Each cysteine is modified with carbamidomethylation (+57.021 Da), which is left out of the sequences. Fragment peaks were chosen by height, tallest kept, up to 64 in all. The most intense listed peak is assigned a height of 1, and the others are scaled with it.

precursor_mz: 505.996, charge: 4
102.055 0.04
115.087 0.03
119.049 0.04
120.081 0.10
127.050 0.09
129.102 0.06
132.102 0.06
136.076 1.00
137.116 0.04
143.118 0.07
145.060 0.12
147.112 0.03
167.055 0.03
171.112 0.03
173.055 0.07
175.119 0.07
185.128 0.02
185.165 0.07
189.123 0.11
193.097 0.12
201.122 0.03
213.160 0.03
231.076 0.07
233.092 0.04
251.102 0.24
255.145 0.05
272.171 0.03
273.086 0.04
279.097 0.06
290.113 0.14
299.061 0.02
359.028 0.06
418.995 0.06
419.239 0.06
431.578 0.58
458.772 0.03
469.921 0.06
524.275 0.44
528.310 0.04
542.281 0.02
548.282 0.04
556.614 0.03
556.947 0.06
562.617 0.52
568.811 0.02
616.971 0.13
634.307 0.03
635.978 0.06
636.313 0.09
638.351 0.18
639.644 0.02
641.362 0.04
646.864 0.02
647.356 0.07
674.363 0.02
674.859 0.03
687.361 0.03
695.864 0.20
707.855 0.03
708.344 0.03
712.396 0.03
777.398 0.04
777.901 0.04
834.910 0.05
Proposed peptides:
1) DGYDYDGYRLRVEFPR, probability 99%
Elemental formula: C91H129N25O28; Bond coverage: 12 of 15; Protein: Serine/arginine-rich splicing factor 1 (SRSF1, Q07955); Protein positions: 75-90; Protein's organism: Homo sapiens; Residues whose order the peaks leave open: G7-R9, L10-R11
Peak annotations: 102.055 = Imm-E, 120.081 = Imm-F, 136.076 = Imm-Y, 145.060 = a2, 173.055 = b2, 175.119 = y1, 251.102 = int. YD-28, 255.145 = y2-17, 272.171 = y2, 279.097 = int. YD, 419.239 = y3, 431.578 = y10^3+, 458.772 = y7^2+, 469.921 = y11^3+, 524.275 = y12^3+, 528.310 = y8-17^2+, 548.282 = y4, 562.617 = y13^3+, 616.971 = y14^3+, 635.978 = y15^3+, 636.313 = y15^3+ M+1, 638.351 = y10-17^2+, 646.864 = y10^2+, 647.356 = y5, 695.864 = y11-17^2+, 777.398 = y12-17^2+, 777.901 = y12-17^2+ M+1, 834.910 = y13-17^2+

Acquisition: The sample originates from Homo sapiens. Experimental condition: material: breast tumour tissue (FFPE) spiked with super-SILAC mix. The proteins underwent trypsin digestion. Peptide fragmentation: HCD.